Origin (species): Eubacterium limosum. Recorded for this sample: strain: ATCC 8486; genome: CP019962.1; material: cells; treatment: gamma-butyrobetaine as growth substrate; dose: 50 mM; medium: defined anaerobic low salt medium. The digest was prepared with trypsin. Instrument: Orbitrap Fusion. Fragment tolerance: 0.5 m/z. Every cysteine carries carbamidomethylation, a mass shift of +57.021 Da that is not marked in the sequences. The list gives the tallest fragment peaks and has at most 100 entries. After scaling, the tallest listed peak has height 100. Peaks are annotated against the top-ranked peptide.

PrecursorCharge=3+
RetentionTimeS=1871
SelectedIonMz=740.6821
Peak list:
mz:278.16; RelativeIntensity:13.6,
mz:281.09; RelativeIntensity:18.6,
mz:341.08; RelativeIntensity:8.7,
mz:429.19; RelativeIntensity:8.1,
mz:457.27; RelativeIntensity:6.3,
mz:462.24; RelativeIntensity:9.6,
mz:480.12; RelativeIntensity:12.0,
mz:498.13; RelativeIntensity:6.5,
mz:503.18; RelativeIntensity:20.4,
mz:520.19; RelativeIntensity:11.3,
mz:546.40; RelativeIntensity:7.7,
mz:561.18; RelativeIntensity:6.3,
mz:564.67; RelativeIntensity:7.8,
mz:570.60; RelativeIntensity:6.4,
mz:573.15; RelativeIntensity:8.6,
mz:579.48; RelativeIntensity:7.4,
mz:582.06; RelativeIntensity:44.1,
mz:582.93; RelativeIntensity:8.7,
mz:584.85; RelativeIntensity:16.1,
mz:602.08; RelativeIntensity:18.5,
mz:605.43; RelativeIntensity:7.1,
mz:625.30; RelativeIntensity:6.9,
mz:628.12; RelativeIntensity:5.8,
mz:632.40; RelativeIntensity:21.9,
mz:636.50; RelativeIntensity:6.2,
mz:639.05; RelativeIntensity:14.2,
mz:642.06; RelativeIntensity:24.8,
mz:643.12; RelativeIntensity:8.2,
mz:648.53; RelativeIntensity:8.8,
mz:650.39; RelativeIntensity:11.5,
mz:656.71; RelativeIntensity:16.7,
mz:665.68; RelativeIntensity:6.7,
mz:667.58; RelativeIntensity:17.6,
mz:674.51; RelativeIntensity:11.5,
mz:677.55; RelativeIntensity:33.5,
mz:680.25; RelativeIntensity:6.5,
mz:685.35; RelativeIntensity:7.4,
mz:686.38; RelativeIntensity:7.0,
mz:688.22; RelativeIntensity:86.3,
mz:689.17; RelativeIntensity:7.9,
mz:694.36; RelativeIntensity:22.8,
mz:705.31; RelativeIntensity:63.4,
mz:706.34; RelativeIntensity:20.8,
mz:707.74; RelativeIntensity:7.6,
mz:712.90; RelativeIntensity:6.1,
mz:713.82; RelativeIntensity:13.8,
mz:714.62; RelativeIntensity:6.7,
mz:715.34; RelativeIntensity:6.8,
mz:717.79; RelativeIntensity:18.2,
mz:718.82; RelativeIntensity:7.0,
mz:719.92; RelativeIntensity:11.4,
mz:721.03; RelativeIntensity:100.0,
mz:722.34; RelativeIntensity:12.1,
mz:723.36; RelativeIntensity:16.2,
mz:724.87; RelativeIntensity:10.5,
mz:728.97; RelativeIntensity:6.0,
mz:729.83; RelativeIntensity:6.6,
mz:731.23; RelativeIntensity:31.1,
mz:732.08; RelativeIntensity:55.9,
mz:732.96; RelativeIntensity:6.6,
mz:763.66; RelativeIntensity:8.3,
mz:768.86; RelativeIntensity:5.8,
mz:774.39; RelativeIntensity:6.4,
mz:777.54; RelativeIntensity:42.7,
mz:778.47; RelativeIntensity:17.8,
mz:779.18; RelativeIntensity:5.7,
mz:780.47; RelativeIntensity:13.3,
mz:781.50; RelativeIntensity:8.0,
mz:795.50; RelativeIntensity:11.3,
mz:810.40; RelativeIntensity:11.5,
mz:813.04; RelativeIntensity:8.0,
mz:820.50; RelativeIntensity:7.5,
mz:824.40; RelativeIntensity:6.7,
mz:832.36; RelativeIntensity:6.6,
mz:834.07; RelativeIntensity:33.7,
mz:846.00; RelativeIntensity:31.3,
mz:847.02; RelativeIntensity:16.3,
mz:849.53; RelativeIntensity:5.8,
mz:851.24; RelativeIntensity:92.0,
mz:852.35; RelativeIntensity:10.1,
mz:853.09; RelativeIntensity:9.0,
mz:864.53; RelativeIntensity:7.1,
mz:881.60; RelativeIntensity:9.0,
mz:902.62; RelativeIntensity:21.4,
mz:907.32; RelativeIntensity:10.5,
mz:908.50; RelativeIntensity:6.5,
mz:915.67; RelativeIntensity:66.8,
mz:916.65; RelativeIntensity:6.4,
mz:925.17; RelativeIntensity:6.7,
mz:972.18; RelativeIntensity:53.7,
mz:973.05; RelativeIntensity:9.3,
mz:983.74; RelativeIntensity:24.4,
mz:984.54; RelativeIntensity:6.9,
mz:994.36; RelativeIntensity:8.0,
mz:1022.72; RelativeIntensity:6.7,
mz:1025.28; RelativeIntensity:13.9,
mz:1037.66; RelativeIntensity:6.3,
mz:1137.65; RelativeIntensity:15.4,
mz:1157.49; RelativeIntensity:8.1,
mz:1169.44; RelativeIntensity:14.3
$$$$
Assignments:
685.35 → y6
457.27 → y8++
584.85 → y11++
642.06 → y12++
677.55 → y13++
721.03 → y14++
777.54 → y15++
851.24 → y16++
915.67 → y17++
972.18 → y18++
648.53 → y18+++
278.16 → b2
520.19 → b4
780.47 → b6
902.62 → b16++
503.18 → b4-NH3
781.50 → b6 isotope
Putative peptide: YNLEFISANPTGPMHMGNAR
Estimated confidence: confident
Close rivals: n/a
Modified residues: none
Chemical formula: C96H146N28O29S2
Precursor error: -0.3 ppm
Explained intensity: 33%
Backbone bonds with an ion: 11 of 19
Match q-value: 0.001
Protein match: Arginine--tRNA ligase (argS, A0ABT5USR9)
Residues: 129-148
Species: Eubacterium limosum
Precursor neutral mass: 2219.024 Da
Order not fixed by the main ion series: Y1-N2, P10-G12, P13-M14, H15-M16, G17-R20